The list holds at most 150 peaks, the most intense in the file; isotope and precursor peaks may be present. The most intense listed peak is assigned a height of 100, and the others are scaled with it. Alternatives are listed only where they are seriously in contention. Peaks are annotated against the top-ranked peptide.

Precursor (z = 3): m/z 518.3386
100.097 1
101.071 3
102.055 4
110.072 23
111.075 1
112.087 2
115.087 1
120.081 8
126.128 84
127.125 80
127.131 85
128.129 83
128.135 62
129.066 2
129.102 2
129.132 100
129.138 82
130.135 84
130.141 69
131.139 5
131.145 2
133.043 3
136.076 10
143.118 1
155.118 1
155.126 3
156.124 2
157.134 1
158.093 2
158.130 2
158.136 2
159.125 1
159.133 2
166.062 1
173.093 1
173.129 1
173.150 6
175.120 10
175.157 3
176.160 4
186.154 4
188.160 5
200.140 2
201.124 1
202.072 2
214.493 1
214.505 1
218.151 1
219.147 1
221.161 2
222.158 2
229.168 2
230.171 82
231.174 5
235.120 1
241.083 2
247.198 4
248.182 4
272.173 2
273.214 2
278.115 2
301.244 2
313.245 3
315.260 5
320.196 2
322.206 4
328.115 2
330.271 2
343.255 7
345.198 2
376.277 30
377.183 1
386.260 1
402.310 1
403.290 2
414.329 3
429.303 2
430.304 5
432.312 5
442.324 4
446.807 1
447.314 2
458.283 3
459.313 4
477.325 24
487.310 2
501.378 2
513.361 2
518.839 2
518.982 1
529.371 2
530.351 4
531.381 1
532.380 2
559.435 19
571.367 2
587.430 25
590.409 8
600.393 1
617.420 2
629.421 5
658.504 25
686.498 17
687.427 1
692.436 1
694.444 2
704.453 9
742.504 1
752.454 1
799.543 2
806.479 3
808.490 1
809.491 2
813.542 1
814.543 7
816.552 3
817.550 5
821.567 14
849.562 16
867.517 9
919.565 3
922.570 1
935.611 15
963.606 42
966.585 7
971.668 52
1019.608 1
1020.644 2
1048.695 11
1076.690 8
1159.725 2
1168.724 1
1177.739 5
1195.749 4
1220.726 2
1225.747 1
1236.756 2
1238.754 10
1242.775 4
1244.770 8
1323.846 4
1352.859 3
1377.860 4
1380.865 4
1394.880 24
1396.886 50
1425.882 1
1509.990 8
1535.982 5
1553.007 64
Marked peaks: [(126.128, "tag reporter"), (127.125, "tag reporter"), (127.131, "tag reporter"), (128.129, "tag reporter"), (128.135, "tag reporter"), (129.132, "tag reporter"), (129.138, "tag reporter"), (130.135, "tag reporter"), (130.141, "tag reporter"), (131.139, "tag reporter"), (131.145, "tag reporter"), (136.076, "imm Y"), (230.171, "intact tag"), (231.174, "intact tag 13C"), (376.277, "y1"), (377.183, "internal VYN"), (459.313, "y2-H2O"), (477.325, "y2"), (559.435, "a1"), (587.430, "b1"), (590.409, "y3"), (658.504, "a2"), (686.498, "b2"), (687.427, "y4-NH3"), (704.453, "y4"), (821.567, "a3"), (849.562, "b3"), (867.517, "y5"), (935.611, "a4"), (963.606, "b4"), (966.585, "y6"), (1048.695, "a5"), (1076.690, "b5"), (1159.725, "b6-H2O"), (1177.739, "b6"), (1553.007, "precursor")]
Sequences that fit:
1. (+229.16)-K(+229.16)VYNITK(+229.16)	0.99
Mods: a TMT 6/10/11-plex tag on the N-terminus, a TMT 6/10/11-plex tag on K1 and a TMT 6/10/11-plex tag on K7
Elemental formula: C64[13C]12H128N13[15N]3O17
Monoisotopic mass: 1551.9957 Da
Error: -1.1 ppm
Matched intensity: 73%
Species: Homo sapiens

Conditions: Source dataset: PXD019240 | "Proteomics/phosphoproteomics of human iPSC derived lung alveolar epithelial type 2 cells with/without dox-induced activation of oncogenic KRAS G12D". The sample was sourced from Homo sapiens. Cleaved with trypsin. Measured on Q Exactive HF-X. Charge deconvolution was applied to those fragments whose charge was readable.